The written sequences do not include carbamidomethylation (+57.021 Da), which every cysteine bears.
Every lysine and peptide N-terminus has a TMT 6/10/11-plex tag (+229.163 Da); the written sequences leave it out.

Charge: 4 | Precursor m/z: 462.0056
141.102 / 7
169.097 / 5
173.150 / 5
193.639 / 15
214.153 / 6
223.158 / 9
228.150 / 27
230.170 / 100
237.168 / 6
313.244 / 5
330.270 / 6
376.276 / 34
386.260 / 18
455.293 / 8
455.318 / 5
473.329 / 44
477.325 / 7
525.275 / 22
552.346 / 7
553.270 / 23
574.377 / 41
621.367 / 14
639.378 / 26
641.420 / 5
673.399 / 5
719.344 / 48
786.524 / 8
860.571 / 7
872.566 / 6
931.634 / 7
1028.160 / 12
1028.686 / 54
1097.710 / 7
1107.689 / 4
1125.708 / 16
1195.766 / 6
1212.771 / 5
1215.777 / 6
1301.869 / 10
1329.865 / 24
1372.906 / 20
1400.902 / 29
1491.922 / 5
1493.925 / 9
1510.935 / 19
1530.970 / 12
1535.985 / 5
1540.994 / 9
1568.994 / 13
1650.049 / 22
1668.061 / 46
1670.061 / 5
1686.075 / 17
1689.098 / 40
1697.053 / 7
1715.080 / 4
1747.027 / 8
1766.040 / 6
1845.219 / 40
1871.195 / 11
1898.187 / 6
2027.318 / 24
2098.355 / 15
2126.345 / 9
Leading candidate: RS(ph)PS(ph)PKPTK
Confidence in the match: very strong
Modified residues: phosphorylation on S2 and phosphorylation on S4 | Formula: C67[13C]12H138N17[15N]3O25P2 | Mass error: +0.1 ppm | Bond coverage: 7 of 8 | Order not fixed by the main ion series: P3-S4
Explained peaks:
b1++	193.639
b2-H3PO4++	228.150
cleaved tag	230.170
y1	376.276
b2-H3PO4	455.293
y2	477.325
a2	525.275
b3-H3PO4	552.346
b2	553.270
y3	574.377
b4-H3PO4	719.344
y4	931.634
y5	1028.686
y6-H3PO4	1097.710

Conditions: The sample derives from Homo sapiens. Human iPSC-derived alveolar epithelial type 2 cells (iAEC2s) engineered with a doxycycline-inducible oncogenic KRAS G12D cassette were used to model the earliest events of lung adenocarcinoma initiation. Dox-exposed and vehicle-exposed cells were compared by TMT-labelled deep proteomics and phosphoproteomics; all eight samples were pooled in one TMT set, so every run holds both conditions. Sample details: strain: iPSC line with NKX2-1 GFP and SFTPC tdTomato reporters; material: iPSC-derived alveolar epithelial type 2 cells; genotype: doxycycline-inducible KRAS G12D in AAVS1; extract: phosphopeptide enrichment; tmt mix: doxycycline vs vehicle. Peptides were produced with trypsin as the protease. The measurements were made on Q Exactive HF-X. Charge deconvolution was applied to those fragments whose charge was readable.